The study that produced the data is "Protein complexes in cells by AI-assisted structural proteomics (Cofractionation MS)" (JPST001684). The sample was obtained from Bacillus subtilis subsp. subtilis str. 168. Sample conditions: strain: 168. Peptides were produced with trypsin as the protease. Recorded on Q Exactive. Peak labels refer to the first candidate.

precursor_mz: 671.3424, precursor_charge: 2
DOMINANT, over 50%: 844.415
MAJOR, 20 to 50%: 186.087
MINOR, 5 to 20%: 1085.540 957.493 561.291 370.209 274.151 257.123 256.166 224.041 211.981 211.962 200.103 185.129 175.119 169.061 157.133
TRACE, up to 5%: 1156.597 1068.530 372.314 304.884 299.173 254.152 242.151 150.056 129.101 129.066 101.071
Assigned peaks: 175.119 = y1 +R | 561.291 = y5 | 844.415 = y8 +PAD | 957.493 = y9 +L | 1085.540 = y10 +Q | 1156.597 = y11 +A | 186.087 = b2 +GQ | 257.123 = b3 +A | 1068.530 = y10-NH3 | 169.061 = b2-NH3 | 200.103 = QA internal | 242.151 = QL internal | 101.071 = Q immonium
Proposed peptide: GQAQLPADAVSER
Conf.: 99%
Modifications: none | Elemental formula: C55H92N18O21 | Theoretical neutral mass: 1340.6684 Da | Precursor mass error: +1.3 ppm | Share of listed intensity explained: 69% | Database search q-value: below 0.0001 | Neutral mass: 1340.670 Da